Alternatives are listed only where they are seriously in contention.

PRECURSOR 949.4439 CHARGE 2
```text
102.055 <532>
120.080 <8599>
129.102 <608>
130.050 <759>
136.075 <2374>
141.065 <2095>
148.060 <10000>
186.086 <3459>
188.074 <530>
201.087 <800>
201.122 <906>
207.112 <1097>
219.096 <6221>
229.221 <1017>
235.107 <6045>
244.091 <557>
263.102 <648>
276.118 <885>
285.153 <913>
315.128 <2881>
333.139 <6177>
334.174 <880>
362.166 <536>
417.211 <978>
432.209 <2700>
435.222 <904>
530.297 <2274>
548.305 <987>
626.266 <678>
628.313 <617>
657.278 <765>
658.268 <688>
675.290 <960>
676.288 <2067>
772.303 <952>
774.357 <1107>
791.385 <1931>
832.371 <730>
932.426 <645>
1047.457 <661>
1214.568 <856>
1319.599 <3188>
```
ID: AYVTLNEGQDLDFVGGAE
Assignment confidence: 99%
Modified residues: none
Formula: C83H124N20O31
Monoisotopic mass: 1896.8741 Da
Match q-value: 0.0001
Taxon: Vibrio cholerae
Measured neutral mass: 1896.873 Da
Fragment ions:
```text
102.055 <532> = E immonium
120.080 <8599> = F immonium
129.102 <608> = ?
130.050 <759> = y1-H2O
136.075 <2374> = Y immonium
141.065 <2095> = ?
148.060 <10000> = y1
186.086 <3459> = internal GQ
188.074 <530> = ?
201.087 <800> = y2-H2O
201.122 <906> = internal VT
207.112 <1097> = a2
219.096 <6221> = y2
229.221 <1017> = ?
235.107 <6045> = b2
244.091 <557> = internal NE
263.102 <648> = internal DF
276.118 <885> = y3
285.153 <913> = internal VGGA
315.128 <2881> = y4-H2O
333.139 <6177> = y4
334.174 <880> = b3
362.166 <536> = ?
417.211 <978> = b4-H2O
432.209 <2700> = y5
435.222 <904> = b4
530.297 <2274> = b5-H2O
548.305 <987> = b5
626.266 <678> = ?
628.313 <617> = ?
657.278 <765> = ?
658.268 <688> = ?
675.290 <960> = ?
676.288 <2067> = y7-H2O
772.303 <952> = ?
774.357 <1107> = b7-NH3
791.385 <1931> = b7
832.371 <730> = ?
932.426 <645> = ?
1047.457 <661> = ?
1214.568 <856> = ?
1319.599 <3188> = b12
```

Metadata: The sample was prepared from Vibrio cholerae O1 biovar El Tor str. N16961. Sample details: material: cell lysate immunoprecipitate; genotype: wild type with SPA-tagged vcdP over-expression plasmid; treatment: anti-FLAG pull-down; medium: LB; time: mid-log phase. Protease for the digest: trypsin. The mass spectrometer used was Q Exactive Plus, with HCD as the fragmentation method.